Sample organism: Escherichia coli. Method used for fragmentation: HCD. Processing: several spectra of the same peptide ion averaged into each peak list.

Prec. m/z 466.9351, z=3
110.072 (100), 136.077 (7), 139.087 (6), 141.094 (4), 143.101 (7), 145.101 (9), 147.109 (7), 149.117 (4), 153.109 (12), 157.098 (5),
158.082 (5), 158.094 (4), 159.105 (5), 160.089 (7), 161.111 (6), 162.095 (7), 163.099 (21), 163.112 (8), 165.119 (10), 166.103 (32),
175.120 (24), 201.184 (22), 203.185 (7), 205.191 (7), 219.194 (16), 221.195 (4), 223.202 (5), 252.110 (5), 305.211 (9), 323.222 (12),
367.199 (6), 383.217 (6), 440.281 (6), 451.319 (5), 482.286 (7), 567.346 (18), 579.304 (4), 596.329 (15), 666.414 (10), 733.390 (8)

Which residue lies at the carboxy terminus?
Arginine [R].

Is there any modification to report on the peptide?
Yes. What should be reported: an iTRAQ 8-plex tag on the N-terminus.

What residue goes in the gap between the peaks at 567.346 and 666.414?
They sit 99.068 apart, and that matches valine (V) (residue mass 99.068).

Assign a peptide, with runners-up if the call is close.
(itraq8)-YVVHNVAHR, probability 0.99

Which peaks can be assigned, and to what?
175.120 (y1) | 383.217 (y3) | 482.286 (y4) | 596.329 (y5) | 733.390 (y6) | 367.199 (y6++) | 567.346 (b2) | 666.414 (b3) | 158.094 (y1-NH3) | 579.304 (y5-NH3) | 440.281 (a1) | 252.110 (internal HN) | 110.072 (imm(H)) | 136.077 (imm(Y)) | 305.211 (intact tag)

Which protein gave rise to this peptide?
Glutamine synthetase (glnA, P0A9C5), residues 241 to 249.